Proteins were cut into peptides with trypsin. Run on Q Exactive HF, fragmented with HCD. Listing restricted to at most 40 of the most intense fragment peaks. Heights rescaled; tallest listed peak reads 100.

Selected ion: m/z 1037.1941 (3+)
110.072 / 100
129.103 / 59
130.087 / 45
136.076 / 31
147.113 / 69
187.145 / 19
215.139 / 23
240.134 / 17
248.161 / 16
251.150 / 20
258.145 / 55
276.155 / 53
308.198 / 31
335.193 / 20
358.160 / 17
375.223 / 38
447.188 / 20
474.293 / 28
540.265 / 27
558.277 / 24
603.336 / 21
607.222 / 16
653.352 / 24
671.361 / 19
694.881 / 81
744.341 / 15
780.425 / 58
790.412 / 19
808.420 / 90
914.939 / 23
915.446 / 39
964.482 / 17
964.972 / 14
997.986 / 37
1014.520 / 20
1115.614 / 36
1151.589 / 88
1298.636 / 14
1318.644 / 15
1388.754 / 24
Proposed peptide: LTVDELHPPIPGYEC(+57.02)PPNHQLVEVVEK, 90%
Mods: carbamidomethylation on C15
Elemental formula: C140H217N35O43S
Calculated mass: 3108.5590 Da
Precursor mass error: +0.5 ppm
Cleavages seen: 11 of 26
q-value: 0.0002
Observed mass: 3108.560 Da
Residues whose order the peaks leave open: L1-T2, V3-E5, P8-I10, P11-C15, P16-V22
Ion assignments:
147.113 y1 +K
276.155 y2 +E
375.223 y3 +V
474.293 y4 +V
603.336 y5 +E
1388.754 y12
694.881 y12++
997.986 y17++
1151.589 y20++ +PPI
215.139 b2 +LT
558.277 b5 +VDE
671.361 b6 +L
808.420 b7 +H
1115.614 b10 +PPI
1318.644 b23++
129.103 y1-H2O
130.087 y1-NH3
258.145 y2-H2O
540.265 b5-H2O
653.352 b6-H2O
790.412 b7-H2O
187.145 a2
780.425 a7
251.150 LH internal
308.198 PPI internal
358.160 DEL internal
447.188 PGYE internal
607.222 PGYEC(+57.02) internal
110.072 Imm-H
136.076 Imm-Y